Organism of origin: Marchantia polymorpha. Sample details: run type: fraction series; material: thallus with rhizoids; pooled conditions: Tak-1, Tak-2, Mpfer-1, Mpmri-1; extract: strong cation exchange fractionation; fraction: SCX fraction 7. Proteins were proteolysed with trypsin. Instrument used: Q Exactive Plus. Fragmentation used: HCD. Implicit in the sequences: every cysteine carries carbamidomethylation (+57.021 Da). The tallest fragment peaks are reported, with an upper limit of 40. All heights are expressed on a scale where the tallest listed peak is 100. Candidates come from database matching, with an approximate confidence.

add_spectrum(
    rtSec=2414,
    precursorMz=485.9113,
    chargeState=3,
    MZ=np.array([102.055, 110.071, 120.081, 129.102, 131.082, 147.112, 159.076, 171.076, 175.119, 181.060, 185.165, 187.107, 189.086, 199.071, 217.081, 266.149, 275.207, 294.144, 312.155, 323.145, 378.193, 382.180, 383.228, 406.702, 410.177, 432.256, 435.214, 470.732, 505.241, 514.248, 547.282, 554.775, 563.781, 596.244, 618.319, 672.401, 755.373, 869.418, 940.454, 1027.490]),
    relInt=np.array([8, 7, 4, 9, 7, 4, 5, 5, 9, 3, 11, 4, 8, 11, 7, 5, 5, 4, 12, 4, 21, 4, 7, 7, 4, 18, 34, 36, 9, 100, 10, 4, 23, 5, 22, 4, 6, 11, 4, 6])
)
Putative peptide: ESLVSAGGHADSGLR
Confidence: secure
Runners-up: none
Modifications: none | Molecular formula: C59H98N20O23 | Monoisotopic mass: 1454.7114 Da | Error: +0.5 ppm | Bonds covered: 11 of 14 | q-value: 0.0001 | Residues the ladder does not order: E1-S2, S12-L14
Marked peaks: 514.25 y11++, 470.73 y10++, 435.21 y9++, 563.78 y12++, 618.32 y6, 378.19 y7++, 432.26 y4, 312.16 b3-H2O, 199.07 b2-H2O, 869.42 y9, 547.28 y5, 175.12 y1, 505.24 y11-H2O++, 189.09 a2, 102.06 a1, 217.08 b2, 131.08 internal SA-CO, 110.07 imm(H), 406.70 y8++, 1027.49 y11, 755.37 y7, 159.08 internal SA, 554.78 y12-H2O++, 187.11 internal VS, 323.15 internal AGGH, 940.45 y10